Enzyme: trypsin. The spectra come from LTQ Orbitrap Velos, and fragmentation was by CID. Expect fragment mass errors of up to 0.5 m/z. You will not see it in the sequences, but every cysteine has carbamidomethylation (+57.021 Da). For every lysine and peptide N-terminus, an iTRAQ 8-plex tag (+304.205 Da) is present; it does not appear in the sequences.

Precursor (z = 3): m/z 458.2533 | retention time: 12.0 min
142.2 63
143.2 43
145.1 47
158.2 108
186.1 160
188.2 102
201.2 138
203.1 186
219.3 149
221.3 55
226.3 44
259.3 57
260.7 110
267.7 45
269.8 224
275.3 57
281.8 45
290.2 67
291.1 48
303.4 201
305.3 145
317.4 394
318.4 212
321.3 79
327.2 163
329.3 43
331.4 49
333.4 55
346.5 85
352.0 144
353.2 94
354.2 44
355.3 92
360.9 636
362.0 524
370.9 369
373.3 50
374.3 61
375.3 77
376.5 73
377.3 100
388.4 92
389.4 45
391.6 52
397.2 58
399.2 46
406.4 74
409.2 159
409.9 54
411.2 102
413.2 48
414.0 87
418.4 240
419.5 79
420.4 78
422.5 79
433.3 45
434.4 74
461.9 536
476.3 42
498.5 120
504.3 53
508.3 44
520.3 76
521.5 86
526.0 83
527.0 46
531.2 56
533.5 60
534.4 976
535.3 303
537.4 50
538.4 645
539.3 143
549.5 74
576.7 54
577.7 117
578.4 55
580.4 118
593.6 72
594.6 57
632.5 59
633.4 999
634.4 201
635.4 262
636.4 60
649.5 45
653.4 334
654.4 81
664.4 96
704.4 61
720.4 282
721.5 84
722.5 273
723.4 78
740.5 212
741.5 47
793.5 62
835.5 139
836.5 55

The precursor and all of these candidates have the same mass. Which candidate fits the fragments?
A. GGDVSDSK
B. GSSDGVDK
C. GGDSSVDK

A, which is GGDVSDSK.

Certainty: near certain
Explained peaks: 269.8: y2(2+); 317.4: b4(2+); 327.2: y3(2+); 352.0: b5-H2O(2+); 360.9: b5(2+); 370.9: y4(2+); 409.2: b6-H2O(2+); 418.4: b6(2+); 433.3: y1-H2O; 461.9: b7(2+); 520.3: y2-H2O; 534.4: b3; 535.3: b3 isotope; 538.4: y2; 539.3: y2 isotope; 633.4: b4; 634.4: b4 isotope; 635.4: y3-H2O; 653.4: y3; 654.4: y3 isotope; 720.4: b5; 721.5: b5 isotope; 722.5: y4-H2O; 740.5: y4; 741.5: y4 isotope; 835.5: b6; 836.5: b6 isotope